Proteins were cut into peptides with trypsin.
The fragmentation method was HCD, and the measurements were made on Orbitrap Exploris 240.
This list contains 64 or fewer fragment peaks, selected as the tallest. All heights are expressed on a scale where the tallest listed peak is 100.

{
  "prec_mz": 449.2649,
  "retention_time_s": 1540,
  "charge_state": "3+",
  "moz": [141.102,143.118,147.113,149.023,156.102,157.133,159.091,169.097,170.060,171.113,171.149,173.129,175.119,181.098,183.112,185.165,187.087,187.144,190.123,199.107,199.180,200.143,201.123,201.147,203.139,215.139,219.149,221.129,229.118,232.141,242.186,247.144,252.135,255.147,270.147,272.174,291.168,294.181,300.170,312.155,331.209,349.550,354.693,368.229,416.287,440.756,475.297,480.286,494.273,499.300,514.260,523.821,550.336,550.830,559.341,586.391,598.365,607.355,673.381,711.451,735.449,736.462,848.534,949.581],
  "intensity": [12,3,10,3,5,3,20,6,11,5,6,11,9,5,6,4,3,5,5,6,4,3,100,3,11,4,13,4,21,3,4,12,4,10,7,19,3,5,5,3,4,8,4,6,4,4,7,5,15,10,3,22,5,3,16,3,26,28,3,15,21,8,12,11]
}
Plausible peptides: {"DIAPTLKLYVGR": "99%"}
Modified residues: none
Elemental formula: C62H104N16O17
Theoretical neutral mass: 1344.7765 Da
Mass error: -2.7 ppm
Share of listed intensity explained: 56%
Bond coverage: 10 of 11
Precursor neutral mass: 1344.773 Da
Residues the ladder does not order: D1-I2
Peak identities: int. AP-28 at 141.102 | int. AP at 169.097 | int. PT-28 at 171.113 | y1 at 175.119 | int. PT-18 at 181.098 | int. TL-28 at 187.144 | int. PT at 199.107 | a2 at 201.123 | int. TL at 215.139 | b2 at 229.118 | y2 at 232.141 | int. LK at 242.186 | int. APT-18 at 252.135 | int. APT at 270.147 | y3 at 331.209 | y9^3 at 349.550 | y6^2 at 368.229 | y8^2 at 475.297 | y4 at 494.273 | y9^2 at 523.821 | y10-18^2 at 550.336 | y10-17^2 at 550.830 | y10^2 at 559.341 | y5 at 607.355 | y6 at 735.449 | y7 at 848.534 | y8 at 949.581